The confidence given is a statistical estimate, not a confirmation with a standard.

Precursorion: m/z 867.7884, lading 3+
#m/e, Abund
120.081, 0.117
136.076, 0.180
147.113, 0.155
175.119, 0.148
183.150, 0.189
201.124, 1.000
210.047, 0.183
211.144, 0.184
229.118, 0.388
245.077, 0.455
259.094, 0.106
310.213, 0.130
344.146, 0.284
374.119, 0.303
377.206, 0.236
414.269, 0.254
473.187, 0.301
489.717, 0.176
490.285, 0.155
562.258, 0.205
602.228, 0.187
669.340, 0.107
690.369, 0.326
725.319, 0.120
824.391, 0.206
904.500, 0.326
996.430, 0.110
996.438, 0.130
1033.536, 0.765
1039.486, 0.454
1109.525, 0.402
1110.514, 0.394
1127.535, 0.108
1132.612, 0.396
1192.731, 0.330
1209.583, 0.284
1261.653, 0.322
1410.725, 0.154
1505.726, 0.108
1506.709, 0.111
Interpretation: ETAPLVIEAGANLLVAGSAVYGQSDR [90%]
Mods: none | Formula: C113H185N31O39 | Monoisotopic mass: 2600.3446 Da | Mass error: -0.5 ppm | Intensity explained: 19% | Cleavages seen: 7 of 25 | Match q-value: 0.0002 | Species: Bacillus subtilis | Observed mass: 2600.343 Da
Ions assigned: 175.119 [y1], 562.258 [y5], 725.319 [y6], 824.391 [y7], 1039.486 [y10], 1110.514 [y11], 1209.583 [y12], 136.076 [immonium Y]

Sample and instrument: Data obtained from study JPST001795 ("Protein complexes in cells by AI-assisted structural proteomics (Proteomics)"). This one is from Bacillus subtilis subsp. subtilis str. 168. Sample conditions: strain: 168. Digestion: trypsin. Data acquired on Q Exactive.